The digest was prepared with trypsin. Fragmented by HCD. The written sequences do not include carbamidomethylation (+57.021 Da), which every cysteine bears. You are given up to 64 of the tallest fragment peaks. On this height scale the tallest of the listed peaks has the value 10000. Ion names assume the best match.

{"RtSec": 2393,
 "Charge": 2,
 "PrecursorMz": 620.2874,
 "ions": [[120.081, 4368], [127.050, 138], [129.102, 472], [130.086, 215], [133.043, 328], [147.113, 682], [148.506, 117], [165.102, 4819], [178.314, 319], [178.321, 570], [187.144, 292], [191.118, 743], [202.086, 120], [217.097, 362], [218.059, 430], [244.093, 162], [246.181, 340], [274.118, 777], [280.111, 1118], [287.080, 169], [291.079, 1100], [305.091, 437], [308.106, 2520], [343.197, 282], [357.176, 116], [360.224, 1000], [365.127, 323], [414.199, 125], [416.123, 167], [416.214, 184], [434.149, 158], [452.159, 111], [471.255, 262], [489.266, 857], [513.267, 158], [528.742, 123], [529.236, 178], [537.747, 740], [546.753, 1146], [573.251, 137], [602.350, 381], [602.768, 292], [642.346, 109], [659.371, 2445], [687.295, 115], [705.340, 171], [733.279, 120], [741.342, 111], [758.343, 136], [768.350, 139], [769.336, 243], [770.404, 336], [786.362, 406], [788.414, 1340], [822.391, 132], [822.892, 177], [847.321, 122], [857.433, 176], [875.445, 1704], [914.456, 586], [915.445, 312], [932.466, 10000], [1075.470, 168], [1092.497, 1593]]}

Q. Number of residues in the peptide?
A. It has 11 residues.

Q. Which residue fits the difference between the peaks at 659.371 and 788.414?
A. They sit 129.043 apart, and that matches glutamate (E) (residue mass 129.043).

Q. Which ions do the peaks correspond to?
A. Imm-F 120.081, y1-H2O 129.102, y1-NH3 130.086, Imm-C(cam) 133.043, y1 147.113, internal CG 218.059, internal EN 244.093, y2 246.181, a2 280.111, internal CGS-H2O 287.080, internal CGS 305.091, b2 308.106, y3-NH3 343.197, internal LEN 357.176, y3 360.224, b3 365.127, internal GLEN 414.199, b4-H2O 434.149, b4 452.159, y4-H2O 471.255, y4 489.266, y10-H2O²⁺ 537.747, y10²⁺ 546.753, y5 602.350, y6-NH3 642.346, y6 659.371, y7-H2O 770.404, y7 788.414, y8-H2O 857.433, y8 875.445, y9-H2O 914.456, y9-NH3 915.445, y9 932.466, y10 1092.497

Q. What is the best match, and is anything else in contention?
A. FCGSEGLENVK
Match probability: 0.99